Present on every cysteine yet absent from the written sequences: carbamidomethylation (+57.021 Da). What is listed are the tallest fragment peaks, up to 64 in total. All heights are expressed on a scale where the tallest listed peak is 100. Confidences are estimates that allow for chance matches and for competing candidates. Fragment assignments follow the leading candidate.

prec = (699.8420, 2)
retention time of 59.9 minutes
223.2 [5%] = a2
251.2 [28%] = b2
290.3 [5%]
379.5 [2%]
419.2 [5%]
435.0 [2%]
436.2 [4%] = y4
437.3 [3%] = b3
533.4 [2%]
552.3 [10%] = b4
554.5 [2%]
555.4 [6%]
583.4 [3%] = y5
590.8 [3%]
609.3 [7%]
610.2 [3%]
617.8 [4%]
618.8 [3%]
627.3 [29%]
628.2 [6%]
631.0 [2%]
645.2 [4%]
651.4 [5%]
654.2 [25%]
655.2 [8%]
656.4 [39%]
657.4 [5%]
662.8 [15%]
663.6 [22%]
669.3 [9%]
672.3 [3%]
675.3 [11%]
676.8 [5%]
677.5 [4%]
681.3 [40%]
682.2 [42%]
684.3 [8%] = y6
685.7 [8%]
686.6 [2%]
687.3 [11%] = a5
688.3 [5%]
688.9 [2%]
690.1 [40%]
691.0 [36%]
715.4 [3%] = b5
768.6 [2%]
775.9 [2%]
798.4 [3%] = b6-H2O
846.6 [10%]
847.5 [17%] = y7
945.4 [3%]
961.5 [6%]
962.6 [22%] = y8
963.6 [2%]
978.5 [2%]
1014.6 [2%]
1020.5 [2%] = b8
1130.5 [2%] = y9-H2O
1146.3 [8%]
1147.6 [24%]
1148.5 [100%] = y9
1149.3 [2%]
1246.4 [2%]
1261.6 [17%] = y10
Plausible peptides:
1. HLWDYTFGPEK[+6.0201], firm
Formula: C61[13C]6H89N15O18; Calculated mass: 1397.6711 Da; Precursor error: -1.2 ppm; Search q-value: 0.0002; Order not shown by the fragments: P9-K11

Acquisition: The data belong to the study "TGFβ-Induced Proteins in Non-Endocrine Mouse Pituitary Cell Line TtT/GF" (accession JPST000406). Organism: Mus musculus. Cleavage enzyme: trypsin. MS used: LTQ Orbitrap. Fragment masses are of low resolution, good to about 0.5 m/z.